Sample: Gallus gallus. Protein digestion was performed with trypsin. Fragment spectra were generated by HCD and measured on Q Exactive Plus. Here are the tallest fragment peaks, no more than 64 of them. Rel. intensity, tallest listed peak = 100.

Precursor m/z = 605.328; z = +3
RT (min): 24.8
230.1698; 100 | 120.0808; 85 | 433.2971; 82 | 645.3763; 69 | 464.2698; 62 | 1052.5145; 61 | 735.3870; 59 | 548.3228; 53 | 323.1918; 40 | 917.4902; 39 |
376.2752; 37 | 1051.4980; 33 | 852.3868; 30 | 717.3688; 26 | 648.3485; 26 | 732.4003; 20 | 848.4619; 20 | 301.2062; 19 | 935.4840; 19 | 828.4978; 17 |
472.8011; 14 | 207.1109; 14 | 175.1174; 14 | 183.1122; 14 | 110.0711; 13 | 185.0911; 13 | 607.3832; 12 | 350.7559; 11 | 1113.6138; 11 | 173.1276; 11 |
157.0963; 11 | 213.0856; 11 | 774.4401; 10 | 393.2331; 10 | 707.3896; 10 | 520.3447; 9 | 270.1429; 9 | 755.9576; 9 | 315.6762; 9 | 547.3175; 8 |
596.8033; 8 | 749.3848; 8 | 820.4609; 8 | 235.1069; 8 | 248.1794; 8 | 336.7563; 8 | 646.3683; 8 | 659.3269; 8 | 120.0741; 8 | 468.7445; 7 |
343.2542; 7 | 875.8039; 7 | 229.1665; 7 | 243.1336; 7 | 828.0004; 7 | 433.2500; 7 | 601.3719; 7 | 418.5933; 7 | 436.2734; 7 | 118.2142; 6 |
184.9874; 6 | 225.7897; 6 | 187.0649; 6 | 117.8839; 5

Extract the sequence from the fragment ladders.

The precursor is at m/z 605.328, its charge is 3+, and its neutral mass is 1812.962 Da.

Reading from the C-terminal end, the y series starts at water plus a proton (19.018):
y1 376.2752: +357.2574 = K(+229.16)
y2 433.2971: +57.0219 = G
y3 548.3228: +115.0257 = D
y4 645.3763: +97.0535 = P
y5 732.4003: +87.0240 = S
From: last y ion; to: whole peptide (MH+); difference: 1081.57 = an unresolved gap

b ladder, starting at 1.007 for a proton, read from the N-terminus:
b1 301.2062: +300.1989 = A with the terminal +229.16
b2 464.2698: +163.0636 = Y
b4 648.3485: +184.0787 = a gap, perhaps P + S
b5 735.3870: +87.0385 = S
b6 848.4619: +113.0749 = L/I

b 848.4619 plus y 732.4003 differs from the neutral mass plus two protons by 234.11 = a gap, perhaps A + Y, or F + S, or H + P

Reading, N- to C-terminus: [+229.1629]-AY<184.0787>SL<234.11>SPDGK[+229.1629] (unresolved stretches are given as masses). L = Leu or Ile.

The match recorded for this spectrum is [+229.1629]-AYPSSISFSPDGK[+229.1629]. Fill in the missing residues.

PS accounts for the 184.0787 gap (calc. 184.085).
SF accounts for the 234.11 gap (calc. 234.100).
Total: 1812.966 Da calculated, 1812.962 Da from the precursor.

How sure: 99%
Annotation:
* 230.1698 = tag ion
* 120.0808 = imm(F)
* 433.2971 = y2
* 645.3763 = y4
* 464.2698 = b2
* 735.3870 = b5
* 548.3228 = y3
* 323.1918 = y4 2+
* 917.4902 = b7-H2O
* 376.2752 = y1
* 717.3688 = b5-H2O
* 648.3485 = b4
* 732.4003 = y5
* 848.4619 = b6
* 301.2062 = b1
* 207.1109 = int. SF-CO
* 185.0911 = int. PS
* 157.0963 = int. PS-CO
* 213.0856 = int. PD
* 707.3896 = a5
* 235.1069 = int. SF
* 436.2734 = a2